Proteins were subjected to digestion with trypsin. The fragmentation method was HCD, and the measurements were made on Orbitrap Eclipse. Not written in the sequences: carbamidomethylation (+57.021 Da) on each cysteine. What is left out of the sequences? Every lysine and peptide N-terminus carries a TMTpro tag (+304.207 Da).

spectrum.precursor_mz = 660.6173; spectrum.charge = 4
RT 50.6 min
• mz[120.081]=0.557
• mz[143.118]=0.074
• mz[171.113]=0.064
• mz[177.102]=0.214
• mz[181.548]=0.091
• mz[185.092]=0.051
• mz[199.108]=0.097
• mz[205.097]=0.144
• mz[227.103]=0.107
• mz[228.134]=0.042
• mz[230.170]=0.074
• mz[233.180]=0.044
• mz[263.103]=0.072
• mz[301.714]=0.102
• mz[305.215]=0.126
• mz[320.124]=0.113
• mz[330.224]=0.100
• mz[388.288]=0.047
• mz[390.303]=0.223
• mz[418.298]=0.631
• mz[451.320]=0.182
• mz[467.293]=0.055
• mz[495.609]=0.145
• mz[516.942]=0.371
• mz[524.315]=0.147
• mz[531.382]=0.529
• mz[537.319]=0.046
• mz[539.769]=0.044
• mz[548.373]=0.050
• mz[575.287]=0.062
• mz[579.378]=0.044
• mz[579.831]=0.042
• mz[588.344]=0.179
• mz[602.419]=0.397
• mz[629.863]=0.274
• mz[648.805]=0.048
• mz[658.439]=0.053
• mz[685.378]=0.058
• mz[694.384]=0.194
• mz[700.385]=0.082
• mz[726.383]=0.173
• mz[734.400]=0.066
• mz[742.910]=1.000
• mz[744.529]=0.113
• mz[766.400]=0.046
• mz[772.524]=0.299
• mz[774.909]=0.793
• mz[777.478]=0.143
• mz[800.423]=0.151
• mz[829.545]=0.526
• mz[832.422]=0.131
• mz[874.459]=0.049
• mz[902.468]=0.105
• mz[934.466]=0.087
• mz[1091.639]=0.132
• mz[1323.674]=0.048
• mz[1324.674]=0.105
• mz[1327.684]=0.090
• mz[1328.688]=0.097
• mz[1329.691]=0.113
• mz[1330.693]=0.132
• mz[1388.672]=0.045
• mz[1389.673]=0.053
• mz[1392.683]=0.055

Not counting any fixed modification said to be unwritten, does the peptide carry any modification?
Yes, as follows: oxidation on M11.

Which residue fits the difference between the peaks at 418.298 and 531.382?
Here the gap is 113.084, a match for leucine or isoleucine (L/I) with its residue mass of 113.084.

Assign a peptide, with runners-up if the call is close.
ILAGLGFDPEM(+15.99)QNRPTQK (prob. 0.99)

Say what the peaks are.
451.320 is y1, 579.378 is y2, 777.478 is y4, 467.293 is y5++, 524.315 is y6++, 588.344 is y7++, 726.383 is y9++, 774.909 is y10++, 516.942 is y10+++, 832.422 is y11++, 934.466 is y13++, 418.298 is b1, 531.382 is b2, 602.419 is b3, 772.524 is b5, 829.545 is b6, 1091.639 is b8, 579.831 is y7-NH3++, 694.384 is y9-CH4SO++, 742.910 is y10-CH4SO++, 766.400 is y10-NH3++, 800.423 is y11-CH4SO++, 902.468 is y13-CH4SO++, 390.303 is a1, 744.529 is a5, 143.118 is internal GL-CO, 171.113 is internal GL, 177.102 is internal GF-CO, 199.108 is internal PT, 205.097 is internal GF, 227.103 is internal PE, 228.134 is internal GLG, 263.103 is internal FD, 320.124 is internal GFD, 120.081 is F immonium, 305.215 is cleaved tag

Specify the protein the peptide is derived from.
ATP-binding cassette sub-family F member 1 (Abcf1, Q6P542), residues 426 to 443.

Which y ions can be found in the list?
y1, y2, y4, y5, y6, y7, y9, y10, y11 and y13.

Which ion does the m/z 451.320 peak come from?
The signal at m/z 451.320 is annotated y1: the last residue (K), charge 1+.

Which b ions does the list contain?
b1, b2, b3, b5, b6 and b8.